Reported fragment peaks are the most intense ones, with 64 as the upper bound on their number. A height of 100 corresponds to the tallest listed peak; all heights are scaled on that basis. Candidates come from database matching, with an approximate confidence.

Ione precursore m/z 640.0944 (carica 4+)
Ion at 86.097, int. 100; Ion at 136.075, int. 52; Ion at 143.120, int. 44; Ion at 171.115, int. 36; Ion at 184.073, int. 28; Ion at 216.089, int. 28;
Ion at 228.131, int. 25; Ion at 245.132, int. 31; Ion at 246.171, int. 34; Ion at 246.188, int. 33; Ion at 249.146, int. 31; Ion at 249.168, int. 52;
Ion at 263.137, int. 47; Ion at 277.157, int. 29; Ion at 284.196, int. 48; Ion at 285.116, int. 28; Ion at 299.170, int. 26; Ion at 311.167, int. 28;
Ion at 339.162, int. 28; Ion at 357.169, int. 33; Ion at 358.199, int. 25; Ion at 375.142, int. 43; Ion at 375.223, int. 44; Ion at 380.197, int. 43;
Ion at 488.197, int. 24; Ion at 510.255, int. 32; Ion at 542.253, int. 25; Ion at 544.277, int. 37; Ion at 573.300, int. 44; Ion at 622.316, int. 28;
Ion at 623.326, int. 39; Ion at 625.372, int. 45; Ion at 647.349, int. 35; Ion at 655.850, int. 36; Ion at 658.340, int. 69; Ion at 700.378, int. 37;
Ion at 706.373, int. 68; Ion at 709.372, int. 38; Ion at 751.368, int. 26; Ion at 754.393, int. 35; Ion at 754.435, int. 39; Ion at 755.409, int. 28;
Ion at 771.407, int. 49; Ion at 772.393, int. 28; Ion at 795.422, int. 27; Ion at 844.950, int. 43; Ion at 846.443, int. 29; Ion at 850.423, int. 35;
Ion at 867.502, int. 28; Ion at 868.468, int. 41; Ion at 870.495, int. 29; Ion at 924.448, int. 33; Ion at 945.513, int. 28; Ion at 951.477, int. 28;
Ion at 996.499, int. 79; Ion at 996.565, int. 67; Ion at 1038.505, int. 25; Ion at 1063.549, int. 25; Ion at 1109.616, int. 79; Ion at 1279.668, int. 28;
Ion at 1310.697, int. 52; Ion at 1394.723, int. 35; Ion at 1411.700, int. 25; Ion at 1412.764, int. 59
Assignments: 375.223 y3 +EVK, 625.372 y5 +HI, 867.502 y7 +LE, 1109.616 y9 +LE, 1310.697 y11 +NS, 655.850 y11++, 706.373 y12++ +T, 171.115 b2 +AV, 284.196 b3 +L, 544.277 b5 +ME, 771.407 b7 +NI, 358.199 y3-NH3, 1394.723 y12-NH3, 1063.549 y18-NH3++, 143.120 a2, 86.097 L/I immonium, 136.075 Y immonium
Assignment: AVLMENIVYLTNSLELEHIEVK 0.90
Modifications: none | Molecular formula: C115H189N27O36S | Theoretical neutral mass: 2556.3509 Da | Error: -1.0 ppm | Backbone bonds with an ion: 10 of 21

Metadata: The sample derives from Homo sapiens. Conditions of this sample: material: induced pluripotent stem cells; strain: 32R1-P32. Digestion of the proteins employed trypsin. The mass spectrometer used for acquisition was TripleTOF 5600.